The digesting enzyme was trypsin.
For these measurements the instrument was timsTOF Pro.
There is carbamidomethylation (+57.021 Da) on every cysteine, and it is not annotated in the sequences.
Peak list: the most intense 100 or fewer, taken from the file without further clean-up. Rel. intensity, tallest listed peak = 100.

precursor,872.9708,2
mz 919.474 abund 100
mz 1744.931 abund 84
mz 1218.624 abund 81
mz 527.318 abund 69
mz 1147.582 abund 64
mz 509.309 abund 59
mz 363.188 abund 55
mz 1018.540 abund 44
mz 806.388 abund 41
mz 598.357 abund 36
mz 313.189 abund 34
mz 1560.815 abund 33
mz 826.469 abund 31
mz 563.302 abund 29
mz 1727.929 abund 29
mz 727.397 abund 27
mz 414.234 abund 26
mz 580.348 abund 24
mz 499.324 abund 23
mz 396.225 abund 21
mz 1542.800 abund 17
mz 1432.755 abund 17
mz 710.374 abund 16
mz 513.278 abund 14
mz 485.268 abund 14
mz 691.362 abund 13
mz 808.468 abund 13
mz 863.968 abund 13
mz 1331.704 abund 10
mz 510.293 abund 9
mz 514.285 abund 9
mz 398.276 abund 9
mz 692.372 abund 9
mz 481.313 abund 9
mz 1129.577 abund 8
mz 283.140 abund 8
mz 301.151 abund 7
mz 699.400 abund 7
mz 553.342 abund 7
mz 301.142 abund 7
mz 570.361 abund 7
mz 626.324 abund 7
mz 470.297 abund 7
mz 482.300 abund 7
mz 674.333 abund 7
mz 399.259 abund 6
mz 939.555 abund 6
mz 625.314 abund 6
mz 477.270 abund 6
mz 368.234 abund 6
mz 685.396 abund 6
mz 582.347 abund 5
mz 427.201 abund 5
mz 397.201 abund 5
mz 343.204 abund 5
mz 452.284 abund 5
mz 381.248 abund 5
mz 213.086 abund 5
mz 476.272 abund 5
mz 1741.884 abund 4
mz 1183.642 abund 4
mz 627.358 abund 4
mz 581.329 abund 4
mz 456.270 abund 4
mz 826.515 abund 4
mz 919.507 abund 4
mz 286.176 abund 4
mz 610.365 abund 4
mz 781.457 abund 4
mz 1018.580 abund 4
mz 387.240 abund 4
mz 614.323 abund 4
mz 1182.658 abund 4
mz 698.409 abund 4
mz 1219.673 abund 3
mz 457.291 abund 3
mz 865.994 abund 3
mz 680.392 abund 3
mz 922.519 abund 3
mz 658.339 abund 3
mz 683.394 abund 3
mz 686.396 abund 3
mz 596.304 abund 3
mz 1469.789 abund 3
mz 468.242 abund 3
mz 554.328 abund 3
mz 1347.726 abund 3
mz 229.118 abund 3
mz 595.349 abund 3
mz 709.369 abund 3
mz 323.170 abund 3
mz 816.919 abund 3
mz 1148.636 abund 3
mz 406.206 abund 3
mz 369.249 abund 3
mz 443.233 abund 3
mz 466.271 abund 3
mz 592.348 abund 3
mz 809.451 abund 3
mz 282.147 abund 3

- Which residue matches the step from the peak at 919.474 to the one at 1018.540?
  The separation is 99.066, consistent with valine (V) at residue mass 99.068.

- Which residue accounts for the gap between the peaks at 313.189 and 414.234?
  The gap amounts to 101.045; the matching residue is threonine (T) at residue mass 101.048.

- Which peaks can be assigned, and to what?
  internal EV: 229.118
internal AQT-18: 283.140
internal TLA: 286.176
internal AQT: 301.151
b3: 313.189
y3: 363.188
b4-18: 396.225
b4: 414.234
y4: 476.272
a5: 499.324
b5-18: 509.309
b5-17: 510.293
b5: 527.318
y5: 563.302
a6: 570.361
b6-18: 580.348
b6-17: 581.329
b6: 598.357
y6-17: 674.333
y6: 691.362
y6 isotope: 692.372
a7: 699.400
b7-17: 710.374
b7: 727.397
y7: 806.388
b8-18: 808.468
b8-17: 809.451
b8: 826.469
parent-18^2: 863.968
y8: 919.474
b9-17: 922.519
b9: 939.555
y9: 1018.540
y10-18: 1129.577
y10: 1147.582
y11: 1218.624
y12: 1331.704
y13: 1432.755
b14: 1469.789
y14-18: 1542.800
y14: 1560.815
parent: 1744.931

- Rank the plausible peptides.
  - LAQTLAEVIDQSISEK [almost certain]

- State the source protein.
  Glutamate dehydrogenase/leucine dehydrogenase (CCNA_02164, A0A0H3CBC2), residues 318 to 333.

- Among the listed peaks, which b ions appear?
  b3, b4, b5, b6, b7, b8, b9 and b14.

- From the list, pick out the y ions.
  y3, y4, y5, y6, y7, y8, y9, y10, y11, y12, y13 and y14.